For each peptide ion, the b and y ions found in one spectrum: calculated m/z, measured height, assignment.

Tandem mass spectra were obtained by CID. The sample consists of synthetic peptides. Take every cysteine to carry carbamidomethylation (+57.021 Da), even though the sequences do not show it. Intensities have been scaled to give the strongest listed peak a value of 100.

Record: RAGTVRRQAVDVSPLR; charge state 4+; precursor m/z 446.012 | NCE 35
	143.087,1 "b3²⁺"
	175.119,6 "y1"
	193.132,1 "y3²⁺"
	193.611,1 "b4²⁺"
	214.466,1 "b6³⁺"
	228.146,1 "b2"
	236.648,1 "y4²⁺"
	243.145,1 "b5²⁺"
	266.500,1 "b7³⁺"
	285.167,1 "b3"
	286.182,1 "y5²⁺"
	288.203,1 "y2"
	309.186,2 "b8³⁺"
	321.196,1 "b6²⁺"
	332.865,2 "b9³⁺"
	343.695,1 "y6²⁺"
	365.888,2 "b10³⁺"
	385.256,12 "y3"
	386.215,3 "b4"
	393.229,1 "y7²⁺"
	404.230,100 "b11³⁺"
	428.748,1 "y8²⁺"
	432.921,1 "y11³⁺"
	437.253,5 "b12³⁺"
	463.276,1 "b8²⁺"
	465.944,1 "y12³⁺"
	466.264,13 "b13³⁺"
	472.288,10 "y4"
	485.283,1 "b5"
	492.777,7 "y9²⁺"
	498.615,6 "b14³⁺"
	498.794,6 "b9²⁺"
	518.634,2 "y14³⁺"
	536.309,22 "b15³⁺"
	542.313,8 "y15³⁺"
	548.328,1 "b10²⁺"
	570.828,1 "y10²⁺"
	571.356,26 "y5"
	605.842,1 "b11²⁺"
	641.384,1 "b6"
	648.878,1 "y11²⁺"
	655.376,1 "b12²⁺"
	686.383,4 "y6"
	698.892,1 "b13²⁺"
	747.418,1 "b14²⁺"
	777.447,1 "y14²⁺"
	785.452,1 "y7"
	797.485,1 "b7"
	812.966,1 "y15²⁺"
	856.489,1 "y8"
	984.547,1 "y9"
	1210.676,1 "b11"

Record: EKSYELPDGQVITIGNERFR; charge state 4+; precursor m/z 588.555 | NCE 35
	173.092,1 "b3²⁺"
	175.119,1 "y1"
	203.115,1 "y4³⁺"
	241.130,1 "y5³⁺"
	258.145,1 "b2"
	260.137,1 "y6³⁺"
	297.831,1 "y7³⁺"
	304.169,1 "y4²⁺"
	319.145,1 "b5²⁺"
	322.187,1 "y2"
	331.514,1 "y8³⁺"
	345.177,1 "b3"
	361.191,1 "y5²⁺"
	369.209,3 "y9³⁺"
	375.687,4 "b6²⁺"
	389.701,3 "y6²⁺"
	402.231,14 "y10³⁺"
	424.213,2 "b7²⁺"
	444.918,2 "y11³⁺"
	446.243,3 "y7²⁺"
	463.925,2 "y12³⁺"
	478.288,2 "y3"
	481.727,3 "b8²⁺"
	496.767,19 "y8²⁺"
	502.267,1 "y13³⁺"
	508.240,2 "b4"
	510.238,2 "b9²⁺"
	534.618,100 "y14³⁺"
	553.309,25 "y9²⁺"
	572.313,14 "y15³⁺"
	574.267,13 "b10²⁺"
	602.844,11 "y10²⁺"
	607.331,1 "y4"
	615.327,4 "y16³⁺"
	623.801,8 "b11²⁺"
	637.283,7 "b5"
	666.873,3 "y11²⁺"
	669.681,6 "y17³⁺"
	677.344,2 "b18³⁺"
	680.343,4 "b12²⁺"
	695.383,6 "y12²⁺"
	698.692,5 "y18³⁺"
	726.367,3 "b19³⁺"
	741.390,2 "y19³⁺"
	750.367,20 "b6"
	752.897,14 "y13²⁺"
	778.395,2 "y6"
	787.409,2 "b14²⁺"
	801.423,45 "y14²⁺"
	815.920,1 "b15²⁺"
	847.420,1 "b7"
	891.480,2 "y7"
	922.487,1 "y16²⁺"
	937.463,1 "b17²⁺"
	962.447,1 "b8"
	992.527,1 "y8"
	1015.513,1 "b18²⁺"
	1019.468,1 "b9"
	1047.534,1 "y18²⁺"
	1105.611,1 "y9"
	1111.582,1 "y19²⁺"
	1147.527,1 "b10"
	1246.595,1 "b11"

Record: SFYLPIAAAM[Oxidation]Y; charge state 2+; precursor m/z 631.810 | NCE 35
	182.081,1 "y1"
	235.108,3 "b2"
	329.117,9 "y2"
	398.171,35 "b3"
	400.154,31 "y3"
	471.191,24 "y4"
	511.255,46 "b4"
	542.228,32 "y5"
	608.308,4 "b5"
	655.312,2 "y6"
	721.392,24 "b6"
	752.365,100 "y7"
	792.429,28 "b7"
	863.466,36 "b8"
	865.449,7 "y8"
	934.503,6 "b9"
	1028.512,4 "y9"
	1081.539,8 "b10"

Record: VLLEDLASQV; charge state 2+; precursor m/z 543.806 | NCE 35
	213.160,9 "b2"
	246.145,9 "y2"
	326.244,6 "b3"
	333.177,34 "y3"
	404.214,38 "y4"
	455.286,13 "b4"
	517.298,10 "y5"
	570.313,11 "b5"
	632.325,10 "y6"
	683.397,53 "b6"
	754.435,85 "b7"
	761.368,7 "y7"
	841.467,17 "b8"
	874.452,5 "y8"
	969.525,100 "b9"
	987.536,3 "y9"